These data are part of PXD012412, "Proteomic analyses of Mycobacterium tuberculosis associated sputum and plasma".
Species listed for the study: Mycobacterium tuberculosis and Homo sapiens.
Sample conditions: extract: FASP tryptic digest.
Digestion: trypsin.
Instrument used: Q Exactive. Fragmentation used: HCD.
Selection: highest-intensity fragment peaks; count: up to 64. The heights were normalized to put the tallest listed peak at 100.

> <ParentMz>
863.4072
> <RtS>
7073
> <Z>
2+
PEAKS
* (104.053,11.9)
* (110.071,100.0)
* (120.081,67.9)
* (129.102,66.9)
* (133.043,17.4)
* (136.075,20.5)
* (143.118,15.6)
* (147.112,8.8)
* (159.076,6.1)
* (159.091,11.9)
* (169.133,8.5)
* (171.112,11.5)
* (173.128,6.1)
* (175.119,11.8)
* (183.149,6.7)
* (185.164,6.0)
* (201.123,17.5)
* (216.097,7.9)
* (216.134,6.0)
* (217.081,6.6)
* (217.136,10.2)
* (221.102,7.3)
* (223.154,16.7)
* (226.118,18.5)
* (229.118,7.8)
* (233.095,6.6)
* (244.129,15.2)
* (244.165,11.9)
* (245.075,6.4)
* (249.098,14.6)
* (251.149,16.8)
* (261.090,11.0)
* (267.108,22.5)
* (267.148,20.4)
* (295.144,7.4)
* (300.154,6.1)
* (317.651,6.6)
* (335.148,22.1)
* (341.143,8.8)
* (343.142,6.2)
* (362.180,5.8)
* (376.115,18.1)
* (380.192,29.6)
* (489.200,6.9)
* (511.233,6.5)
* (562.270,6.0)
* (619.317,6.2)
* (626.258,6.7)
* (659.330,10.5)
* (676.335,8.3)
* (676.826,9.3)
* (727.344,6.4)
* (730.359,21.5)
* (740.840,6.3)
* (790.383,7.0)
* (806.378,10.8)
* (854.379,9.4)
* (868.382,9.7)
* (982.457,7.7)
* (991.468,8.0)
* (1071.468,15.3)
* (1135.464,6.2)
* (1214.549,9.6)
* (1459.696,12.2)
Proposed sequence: NPAPPEGKPSSGRDC[Carbamidomethyl]R picked at isotope +1 (0.60)
Assigned peaks:
133.043  imm. C(cam)
175.119  y1
335.148  y2
362.180  b4-H2O
380.192  b4